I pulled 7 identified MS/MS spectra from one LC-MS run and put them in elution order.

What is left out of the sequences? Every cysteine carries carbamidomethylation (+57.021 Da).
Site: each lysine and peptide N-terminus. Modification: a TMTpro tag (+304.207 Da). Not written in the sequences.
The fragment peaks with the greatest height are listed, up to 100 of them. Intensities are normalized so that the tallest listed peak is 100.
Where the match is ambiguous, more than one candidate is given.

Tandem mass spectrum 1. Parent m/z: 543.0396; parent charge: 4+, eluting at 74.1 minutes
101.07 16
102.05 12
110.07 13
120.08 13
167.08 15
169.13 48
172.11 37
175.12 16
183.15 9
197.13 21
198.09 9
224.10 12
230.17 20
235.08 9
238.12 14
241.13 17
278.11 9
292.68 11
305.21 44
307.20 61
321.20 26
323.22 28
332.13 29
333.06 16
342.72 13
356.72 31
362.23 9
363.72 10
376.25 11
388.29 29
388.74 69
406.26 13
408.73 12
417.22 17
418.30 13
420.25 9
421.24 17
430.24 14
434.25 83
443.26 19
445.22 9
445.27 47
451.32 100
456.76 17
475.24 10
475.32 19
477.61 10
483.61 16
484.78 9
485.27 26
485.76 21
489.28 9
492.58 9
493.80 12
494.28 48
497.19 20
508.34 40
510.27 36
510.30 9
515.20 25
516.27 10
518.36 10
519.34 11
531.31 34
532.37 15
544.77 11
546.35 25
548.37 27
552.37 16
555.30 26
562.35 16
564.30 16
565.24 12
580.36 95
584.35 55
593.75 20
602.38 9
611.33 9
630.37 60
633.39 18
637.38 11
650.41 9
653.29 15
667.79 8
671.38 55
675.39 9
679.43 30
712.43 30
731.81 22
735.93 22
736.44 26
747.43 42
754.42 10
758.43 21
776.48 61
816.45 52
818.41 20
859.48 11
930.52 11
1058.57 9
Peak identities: 451.32: y1 | 580.36: y2 | 434.25: b1 | 388.74: y4++ | 776.48: y4 | 630.37: b3 | 305.21: intact tag | 531.31: b2 | 679.43: y3 | 758.43: b4 | 101.07: imm(Q) | 562.35: y2-H2O | 406.26: a1 | 102.05: imm(E) | 930.52: b6 | 859.48: b5 | 1058.57: b7 | 602.38: a3
Candidate peptides:
1. EPVQTAQS[Phospho]PAPVEK (0.95)

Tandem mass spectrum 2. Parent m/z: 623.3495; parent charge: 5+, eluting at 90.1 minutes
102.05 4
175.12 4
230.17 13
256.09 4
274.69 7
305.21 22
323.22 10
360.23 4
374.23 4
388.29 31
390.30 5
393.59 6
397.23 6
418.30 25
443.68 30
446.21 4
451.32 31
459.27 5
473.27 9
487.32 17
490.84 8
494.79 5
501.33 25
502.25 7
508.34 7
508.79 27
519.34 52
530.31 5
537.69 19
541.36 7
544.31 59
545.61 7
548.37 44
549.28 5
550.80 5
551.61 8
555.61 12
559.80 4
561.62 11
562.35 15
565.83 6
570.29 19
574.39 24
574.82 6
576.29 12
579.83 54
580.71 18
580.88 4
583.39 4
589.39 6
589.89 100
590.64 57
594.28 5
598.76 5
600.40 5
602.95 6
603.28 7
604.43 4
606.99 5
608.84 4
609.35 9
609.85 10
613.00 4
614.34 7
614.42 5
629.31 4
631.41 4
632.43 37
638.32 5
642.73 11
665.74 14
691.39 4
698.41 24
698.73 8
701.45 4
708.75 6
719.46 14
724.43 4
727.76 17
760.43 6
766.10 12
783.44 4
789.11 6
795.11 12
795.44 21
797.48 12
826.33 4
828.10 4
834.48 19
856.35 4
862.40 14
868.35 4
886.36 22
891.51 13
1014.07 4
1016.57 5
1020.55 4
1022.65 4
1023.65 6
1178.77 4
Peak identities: 589.89: y5++ | 519.34: b2 | 548.37: y2 | 632.43: b3 | 451.32: y1 | 418.30: b1 | 501.33: b2-H2O | 305.21: intact tag | 537.69: y6+++ | 834.48: b5 | 580.71: y7+++ | 719.46: b4 | 891.51: b6 | 642.73: y9+++ | 490.84: y3++ | 541.36: y4++ | 274.69: y2++ | 393.59: y5+++ | 614.42: b3-H2O | 390.30: a1 | 1020.55: b7 | 631.41: internal KPT | 102.05: imm(E) | 701.45: b4-H2O | 1178.77: y5 | 580.88: y5-H2O++ | 604.43: a3 | 691.39: internal EEK
Candidate peptides:
1. LTLSDGES[Phospho]GEEKPTKPK (0.95)

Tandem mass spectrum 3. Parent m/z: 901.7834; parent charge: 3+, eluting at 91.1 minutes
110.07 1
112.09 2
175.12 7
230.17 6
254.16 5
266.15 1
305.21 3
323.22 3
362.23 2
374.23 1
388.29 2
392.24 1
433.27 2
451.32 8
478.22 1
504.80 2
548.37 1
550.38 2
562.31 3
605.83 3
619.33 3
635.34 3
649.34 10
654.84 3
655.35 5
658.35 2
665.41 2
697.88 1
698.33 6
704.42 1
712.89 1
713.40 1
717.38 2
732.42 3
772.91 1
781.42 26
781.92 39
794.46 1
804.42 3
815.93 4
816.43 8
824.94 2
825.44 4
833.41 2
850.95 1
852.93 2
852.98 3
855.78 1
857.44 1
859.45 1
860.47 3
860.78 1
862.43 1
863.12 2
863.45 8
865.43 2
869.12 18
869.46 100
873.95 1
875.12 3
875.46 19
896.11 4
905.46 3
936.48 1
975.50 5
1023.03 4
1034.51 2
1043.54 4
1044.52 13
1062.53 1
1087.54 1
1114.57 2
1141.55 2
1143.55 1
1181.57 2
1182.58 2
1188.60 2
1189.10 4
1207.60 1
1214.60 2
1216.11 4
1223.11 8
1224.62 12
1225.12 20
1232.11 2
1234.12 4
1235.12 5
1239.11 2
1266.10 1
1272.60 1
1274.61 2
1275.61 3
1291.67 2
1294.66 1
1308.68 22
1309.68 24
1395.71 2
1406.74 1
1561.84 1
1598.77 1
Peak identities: 781.92: y14++ 13C | 781.42: y14++ | 1309.68: y12 13C | 1308.68: y12 | 869.12: p-H3PO4+++ | 1044.52: b8-H3PO4 | 649.34: b10-H3PO4++ | 175.12: y1 | 698.33: b10++ | 975.50: b7 | 655.35: y12++ 13C | 896.11: p-NH3+++ | 815.93: y15-H3PO4++ | 1043.54: y9 | 732.42: b5 | 654.84: y12++ | 562.31: b3 | 305.21: intact tag | 619.33: b4 | 860.47: b6 | 112.09: imm(R-NH3) | 433.27: b2 | 362.23: b1 | 833.41: y7 | 772.91: y14-NH3++ | 266.15: internal PPA | 704.42: a5 | 478.22: y4 | 1561.84: y14
Candidate peptides:
1. GAEGLQDS[Phospho]PRPPAPLQLNSSER (0.99)

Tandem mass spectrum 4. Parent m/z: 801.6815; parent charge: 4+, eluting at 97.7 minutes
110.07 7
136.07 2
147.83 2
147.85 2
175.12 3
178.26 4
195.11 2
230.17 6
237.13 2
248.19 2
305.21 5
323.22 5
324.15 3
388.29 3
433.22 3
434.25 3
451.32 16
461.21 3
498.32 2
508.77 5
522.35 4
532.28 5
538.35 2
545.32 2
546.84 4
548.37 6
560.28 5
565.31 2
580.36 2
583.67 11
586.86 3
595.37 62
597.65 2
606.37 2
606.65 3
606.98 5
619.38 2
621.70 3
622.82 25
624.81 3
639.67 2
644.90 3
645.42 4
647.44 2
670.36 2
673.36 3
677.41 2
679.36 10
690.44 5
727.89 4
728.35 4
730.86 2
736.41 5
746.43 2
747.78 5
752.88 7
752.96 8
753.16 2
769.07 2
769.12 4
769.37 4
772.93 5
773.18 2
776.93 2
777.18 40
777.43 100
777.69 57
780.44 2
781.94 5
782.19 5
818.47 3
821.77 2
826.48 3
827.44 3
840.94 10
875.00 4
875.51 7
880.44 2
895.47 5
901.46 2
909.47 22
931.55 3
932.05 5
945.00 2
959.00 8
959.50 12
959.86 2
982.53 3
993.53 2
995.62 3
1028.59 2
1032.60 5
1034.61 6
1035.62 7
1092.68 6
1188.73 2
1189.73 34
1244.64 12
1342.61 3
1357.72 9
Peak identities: 777.43: p-H3PO4++++ 13C | 595.37: y8++ | 777.69: p-H3PO4++++ 13C2 | 777.18: p-H3PO4++++ | 1189.73: y8 | 622.82: b8-H3PO4++ | 909.47: b13-H3PO4++ | 451.32: y1 | 1244.64: b8-H3PO4 | 959.50: b14-H3PO4++ 13C | 583.67: y13+++ | 840.94: b12-H3PO4++ | 679.36: b9-H3PO4++ | 1357.72: b9-H3PO4 | 959.00: b14-H3PO4++ | 110.07: imm(H) | 875.51: y13++ 13C | 1092.68: y7 | 548.37: y2 | 932.05: y14++ 13C | 508.77: b6-H3PO4++ | 560.28: internal PPEHV | 305.21: intact tag | 727.89: b10-H3PO4++ | 728.35: b9++ | 546.84: y7++ | 645.42: y3 | 875.00: y13++ | 586.86: y8-NH3++ | 644.90: y9++ | 434.25: b1 | 1342.61: b8 | 324.15: internal PPE | 995.62: y6 | 826.48: y12++ | 461.21: internal PPEH | 931.55: y14++ | 195.11: internal PP | 545.32: internal PPPPR | 498.32: y6++ | 237.13: internal HV | 565.31: b7-H3PO4++
Candidate peptides:
1. ELS[Phospho]REDLDLPPEHVPPPPRPPK (0.90)

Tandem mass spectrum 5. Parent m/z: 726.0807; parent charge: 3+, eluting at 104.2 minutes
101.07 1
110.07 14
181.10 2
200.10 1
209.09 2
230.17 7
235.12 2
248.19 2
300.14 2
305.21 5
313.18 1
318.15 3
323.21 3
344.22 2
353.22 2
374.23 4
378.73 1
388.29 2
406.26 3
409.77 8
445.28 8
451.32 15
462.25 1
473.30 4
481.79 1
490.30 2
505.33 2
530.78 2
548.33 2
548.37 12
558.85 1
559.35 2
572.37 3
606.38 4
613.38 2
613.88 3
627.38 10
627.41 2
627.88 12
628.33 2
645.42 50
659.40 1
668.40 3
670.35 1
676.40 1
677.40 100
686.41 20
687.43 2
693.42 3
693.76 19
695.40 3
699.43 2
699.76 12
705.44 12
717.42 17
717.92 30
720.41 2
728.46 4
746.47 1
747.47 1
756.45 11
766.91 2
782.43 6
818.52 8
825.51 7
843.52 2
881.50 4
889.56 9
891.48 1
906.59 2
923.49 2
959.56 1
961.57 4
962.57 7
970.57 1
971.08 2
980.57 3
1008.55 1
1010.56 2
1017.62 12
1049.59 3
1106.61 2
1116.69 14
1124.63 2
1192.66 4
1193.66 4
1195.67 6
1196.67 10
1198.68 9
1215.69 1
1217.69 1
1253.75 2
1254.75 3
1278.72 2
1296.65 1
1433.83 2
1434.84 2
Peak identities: 645.42: y3 | 717.42: b11-H3PO4++ | 451.32: y1 | 1116.69: b8 | 110.07: imm(H) | 548.37: y2 | 1017.62: b7 | 705.44: b4 | 627.88: b9++ 13C | 627.38: b9++ | 889.56: b6 | 818.52: b5 | 825.51: y5-H3PO4 | 962.57: y6-H3PO4 | 305.21: intact tag | 606.38: b3 | 728.46: y4-H3PO4 | 323.21: y3++ | 693.42: p-H3PO4+++ | 406.26: b1 | 1254.75: b9 13C | 1253.75: b9 | 1434.84: b11-H3PO4 13C | 505.33: b2 | 923.49: y5 | 530.78: y6++ | 627.41: y3-H2O | 687.43: b4-H2O | 720.41: p-NH3+++ | 1433.83: b11-H3PO4 | 462.25: y5++ | 481.79: y6-H3PO4++ | 313.18: internal LAQ | 101.07: imm(Q)
Candidate peptides:
1. TVTVLAQVHPT[Phospho]PPK (0.95)

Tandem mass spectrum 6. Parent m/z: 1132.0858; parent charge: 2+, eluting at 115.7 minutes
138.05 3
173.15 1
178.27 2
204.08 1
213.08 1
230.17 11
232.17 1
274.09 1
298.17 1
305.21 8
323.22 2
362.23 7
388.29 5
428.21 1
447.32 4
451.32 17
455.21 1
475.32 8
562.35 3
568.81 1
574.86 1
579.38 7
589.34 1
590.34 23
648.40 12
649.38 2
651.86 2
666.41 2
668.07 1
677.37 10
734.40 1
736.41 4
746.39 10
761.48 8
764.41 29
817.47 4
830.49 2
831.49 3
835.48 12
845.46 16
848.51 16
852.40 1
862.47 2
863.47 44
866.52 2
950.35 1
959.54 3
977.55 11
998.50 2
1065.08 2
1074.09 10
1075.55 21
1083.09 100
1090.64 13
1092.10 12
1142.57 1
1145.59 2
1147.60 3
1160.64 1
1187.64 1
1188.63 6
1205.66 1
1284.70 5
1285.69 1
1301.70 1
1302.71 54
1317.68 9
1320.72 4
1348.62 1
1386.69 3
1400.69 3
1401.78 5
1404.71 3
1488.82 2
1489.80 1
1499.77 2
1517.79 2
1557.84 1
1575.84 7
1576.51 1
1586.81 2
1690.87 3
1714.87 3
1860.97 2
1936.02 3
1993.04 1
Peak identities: 1083.09: p-H3PO4++ | 1302.71: y9-H3PO4 | 863.47: b6 | 764.41: b5 | 590.34: b3 | 1075.55: b8 | 451.32: y1 | 848.51: y5-H3PO4 | 845.46: b6-H2O | 1090.64: y7-H3PO4 | 835.48: a6 | 648.40: y3-H3PO4 | 977.55: y6-H3PO4 | 677.37: b4 | 746.39: b5-H2O | 1317.68: b10 | 761.48: y4-H3PO4 | 305.21: intact tag | 475.32: b2 | 1575.84: y12-H3PO4 | 579.38: y2 | 362.23: b1 | 1188.63: b9 | 1401.78: y10-H3PO4 | 447.32: a2 | 736.41: a5 | 1400.69: y9 | 1714.87: b14-H3PO4 | 1404.71: b11 | 1690.87: y13-H3PO4 | 562.35: a3 | 1386.69: b11-H2O | 1488.82: y11-H3PO4 | 649.38: a4 | 651.86: y9-H3PO4++ | 1517.79: b12 | 455.21: internal PDIE | 1489.80: a12 | 1160.64: a9 | 213.08: internal PD | 1205.66: y8-H3PO4
Candidate peptides:
1. GIDSSVPDIESLS[Phospho]QK (0.90)

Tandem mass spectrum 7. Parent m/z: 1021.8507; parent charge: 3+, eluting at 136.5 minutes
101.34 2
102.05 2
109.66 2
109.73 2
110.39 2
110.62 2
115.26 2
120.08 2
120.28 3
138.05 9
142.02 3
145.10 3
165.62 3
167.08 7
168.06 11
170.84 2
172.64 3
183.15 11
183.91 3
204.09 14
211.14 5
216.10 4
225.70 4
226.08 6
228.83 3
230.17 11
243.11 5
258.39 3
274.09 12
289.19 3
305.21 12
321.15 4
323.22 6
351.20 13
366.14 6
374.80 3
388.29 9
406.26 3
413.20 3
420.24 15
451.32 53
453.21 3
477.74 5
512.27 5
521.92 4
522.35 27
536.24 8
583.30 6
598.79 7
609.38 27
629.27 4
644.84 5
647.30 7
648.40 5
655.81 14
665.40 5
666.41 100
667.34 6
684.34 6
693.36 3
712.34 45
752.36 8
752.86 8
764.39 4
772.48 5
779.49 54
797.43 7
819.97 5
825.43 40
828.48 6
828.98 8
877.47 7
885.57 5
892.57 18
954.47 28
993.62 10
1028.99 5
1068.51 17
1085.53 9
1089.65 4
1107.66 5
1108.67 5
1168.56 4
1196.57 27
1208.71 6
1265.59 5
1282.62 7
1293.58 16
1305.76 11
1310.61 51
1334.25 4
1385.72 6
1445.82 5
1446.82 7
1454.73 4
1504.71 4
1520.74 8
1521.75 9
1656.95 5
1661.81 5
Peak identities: 666.41: y4 | 779.49: y5 | 451.32: y1 | 1310.61: b8 | 712.34: b3 | 825.43: b4 | 954.47: b5 | 609.38: y3 | 522.35: y2 | 1196.57: b7 | 892.57: y6 | 1068.51: b6 | 1293.58: b8-NH3 | 420.24: b1 | 305.21: intact tag | 1305.76: y10 | 183.15: internal PL-CO | 993.62: y7 | 1521.75: b10 13C | 828.98: y14-H3PO4++ 13C | 1520.74: b10 | 877.47: y14++ | 1282.62: a8 | 1446.82: y12-H3PO4 13C | 797.43: a4 | 684.34: a3 | 583.30: b2 | 1208.71: y9 | 828.48: y14-H3PO4++ | 1108.67: y8 13C | 1445.82: y12-H3PO4 | 648.40: y4-H2O | 243.11: internal NQ | 1107.66: y8 | 211.14: internal PL | 216.10: internal TN | 1089.65: y8-H2O | 102.05: imm(E)
Candidate peptides:
1. DYEIENQNPLAS[Phospho]PTNTLLGSAK (0.98)

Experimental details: Sample details: fraction: 6. Digestion of the proteins employed trypsin. Fragmentation | HCD.